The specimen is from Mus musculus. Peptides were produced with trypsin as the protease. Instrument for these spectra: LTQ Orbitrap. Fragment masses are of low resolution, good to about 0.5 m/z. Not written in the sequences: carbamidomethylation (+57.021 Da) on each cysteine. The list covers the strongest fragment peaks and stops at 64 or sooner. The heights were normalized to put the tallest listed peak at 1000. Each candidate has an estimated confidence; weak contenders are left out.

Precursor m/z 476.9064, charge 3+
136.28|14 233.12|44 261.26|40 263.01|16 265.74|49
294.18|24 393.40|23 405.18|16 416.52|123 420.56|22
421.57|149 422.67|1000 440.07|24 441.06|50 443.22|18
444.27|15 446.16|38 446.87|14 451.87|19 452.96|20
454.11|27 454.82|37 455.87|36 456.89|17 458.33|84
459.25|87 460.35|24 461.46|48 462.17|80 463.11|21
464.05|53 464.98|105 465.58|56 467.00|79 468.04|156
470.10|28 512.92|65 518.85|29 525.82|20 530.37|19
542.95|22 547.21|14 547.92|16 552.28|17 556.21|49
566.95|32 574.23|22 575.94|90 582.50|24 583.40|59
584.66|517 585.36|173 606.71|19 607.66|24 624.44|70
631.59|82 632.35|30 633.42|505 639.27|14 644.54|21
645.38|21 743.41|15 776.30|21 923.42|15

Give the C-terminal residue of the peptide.
Arginine, i.e. R.

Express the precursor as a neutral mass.
Take the m/z, subtract 1.00728, multiply what remains by 3, and you get 1427.697 Da.

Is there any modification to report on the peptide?
Yes. Mods: a heavy SILAC label on R12.

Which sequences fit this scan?
YPGSTFMDHVLR(+6) [0.99]

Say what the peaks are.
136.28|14[?] 233.12|44[a2] 261.26|40[b2] 263.01|16[?] 265.74|49[?]
294.18|24[y2] 393.40|23[y3] 405.18|16[?] 416.52|123[?] 420.56|22[?]
421.57|149[?] 422.67|1000[y11^3] 440.07|24[?] 441.06|50[?] 443.22|18[?]
444.27|15[?] 446.16|38[?] 446.87|14[?] 451.87|19[?] 452.96|20[?]
454.11|27[?] 454.82|37[?] 455.87|36[?] 456.89|17[?] 458.33|84[?]
459.25|87[?] 460.35|24[?] 461.46|48[?] 462.17|80[y7^2] 463.11|21[?]
464.05|53[?] 464.98|105[?] 465.58|56[?] 467.00|79[?] 468.04|156[?]
470.10|28[?] 512.92|65[y8^2] 518.85|29[b9^2] 525.82|20[?] 530.37|19[?]
542.95|22[?] 547.21|14[?] 547.92|16[?] 552.28|17[?] 556.21|49[y9^2]
566.95|32[?] 574.23|22[?] 575.94|90[y10-18^2] 582.50|24[?] 583.40|59[?]
584.66|517[y10^2] 585.36|173[?] 606.71|19[?] 607.66|24[?] 624.44|70[?]
631.59|82[?] 632.35|30[?] 633.42|505[y11^2] 639.27|14[?] 644.54|21[?]
645.38|21[y5] 743.41|15[?] 776.30|21[y6] 923.42|15[?]

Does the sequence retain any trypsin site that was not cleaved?
No missed sites.

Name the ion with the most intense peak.
The ion y11^3 gives the peak at m/z 422.67; it corresponds to the last 11 residues (PGSTFMDHVLR), charge 3+.

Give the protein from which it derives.
ATP-citrate synthase (Acly, Q91V92), residues 682 to 693.